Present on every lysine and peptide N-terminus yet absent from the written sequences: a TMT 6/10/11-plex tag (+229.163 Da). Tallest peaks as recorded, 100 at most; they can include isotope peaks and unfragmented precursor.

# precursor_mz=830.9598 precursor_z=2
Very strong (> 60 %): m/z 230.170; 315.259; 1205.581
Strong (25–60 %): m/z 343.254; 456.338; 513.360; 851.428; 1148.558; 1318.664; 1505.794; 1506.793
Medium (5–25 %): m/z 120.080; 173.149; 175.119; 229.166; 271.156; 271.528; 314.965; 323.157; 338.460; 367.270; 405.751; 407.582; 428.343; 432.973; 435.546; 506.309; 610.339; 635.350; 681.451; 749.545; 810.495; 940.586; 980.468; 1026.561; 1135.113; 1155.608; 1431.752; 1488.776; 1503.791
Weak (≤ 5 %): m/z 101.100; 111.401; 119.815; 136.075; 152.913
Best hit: ILGPAESEEFLAR [99%]
Theoretical neutral mass: 1659.9035 Da
Precursor error: +0.9 ppm
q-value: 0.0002
Observed mass: 1659.905 Da
Fragment annotation:
ion	m/z
y1	175.119
y4	506.309
y5	635.350
y7	851.428
y8	980.468
y10	1148.558
y11	1205.581
y12	1318.664
b1	343.254
b2	456.338
b3	513.360
b5	681.451
b6	810.495
b8	1026.561
b9	1155.608
a1	315.259
a2	428.343
imm F	120.080
whole tag	230.170

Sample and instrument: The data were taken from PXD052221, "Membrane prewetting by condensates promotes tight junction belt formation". The sample originates from Canis lupus familiaris. The sample: strain: MDCK-II. The enzyme used for digestion was trypsin. The mass spectrometer was Orbitrap Fusion Lumos.